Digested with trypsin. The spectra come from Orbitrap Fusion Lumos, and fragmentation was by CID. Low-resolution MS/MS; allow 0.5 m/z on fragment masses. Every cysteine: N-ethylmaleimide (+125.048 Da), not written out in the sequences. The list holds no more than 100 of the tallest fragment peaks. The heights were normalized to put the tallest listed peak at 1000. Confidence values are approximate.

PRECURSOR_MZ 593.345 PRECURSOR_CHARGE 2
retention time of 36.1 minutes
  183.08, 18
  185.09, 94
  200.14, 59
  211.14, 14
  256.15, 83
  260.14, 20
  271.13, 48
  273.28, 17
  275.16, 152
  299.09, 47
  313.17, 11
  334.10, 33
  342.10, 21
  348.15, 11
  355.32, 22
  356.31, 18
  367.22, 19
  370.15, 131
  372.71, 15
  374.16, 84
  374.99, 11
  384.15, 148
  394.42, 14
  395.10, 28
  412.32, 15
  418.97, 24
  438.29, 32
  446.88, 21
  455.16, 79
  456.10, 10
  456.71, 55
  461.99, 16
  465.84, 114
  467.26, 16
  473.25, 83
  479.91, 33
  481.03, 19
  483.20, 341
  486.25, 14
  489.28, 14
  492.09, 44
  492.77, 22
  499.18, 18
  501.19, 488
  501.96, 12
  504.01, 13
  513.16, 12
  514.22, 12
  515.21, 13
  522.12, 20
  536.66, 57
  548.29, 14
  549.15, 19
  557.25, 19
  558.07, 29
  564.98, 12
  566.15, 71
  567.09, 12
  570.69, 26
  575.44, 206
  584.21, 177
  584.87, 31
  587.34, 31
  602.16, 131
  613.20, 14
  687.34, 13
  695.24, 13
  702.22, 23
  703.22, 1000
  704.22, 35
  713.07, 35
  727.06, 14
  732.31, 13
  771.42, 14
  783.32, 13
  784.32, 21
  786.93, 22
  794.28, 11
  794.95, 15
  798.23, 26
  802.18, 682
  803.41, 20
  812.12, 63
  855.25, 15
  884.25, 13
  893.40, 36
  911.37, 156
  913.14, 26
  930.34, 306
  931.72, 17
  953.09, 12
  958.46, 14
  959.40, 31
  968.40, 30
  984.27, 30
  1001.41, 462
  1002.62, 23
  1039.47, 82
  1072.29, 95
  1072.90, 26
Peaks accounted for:
| m/z | ion |
|---|---|
| 275.16 | y(3) |
| 374.16 | y(4) |
| 473.25 | y(5) |
| 602.16 | y(6) |
| 703.22 | y(7) |
| 802.18 | y(8) |
| 930.34 | y(9) |
| 465.84 | y(9) 2+ |
| 1001.41 | y(10) |
| 501.19 | y(10) 2+ |
| 1072.29 | y(11) |
| 536.66 | y(11) 2+ |
| 185.09 | b(2) |
| 256.15 | b(3) |
| 384.15 | b(4) |
| 483.20 | b(5) |
| 713.07 | b(7) |
| 911.37 | b(9) |
| 968.40 | b(10) |
| 1039.47 | b(11) |
| 200.14 | y(2)-H2O |
| 566.15 | b(6)-H2O |
| 893.40 | b(9)-H2O |
| 374.99 | y(4) isotope |
| 567.09 | b(6)-H2O isotope |
| 704.22 | y(7) isotope |
Top hit: IAAQVTEVVGAK
Match confidence: 99%
Competing matches: none in contention
Modified residues: none
Chemical formula: C52H92N14O17
Calculated monoisotopic mass: 1184.6765 Da
Share of listed intensity explained: 70%
Bonds covered: 11 of 11
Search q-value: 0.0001
Neutral mass: 1184.675 Da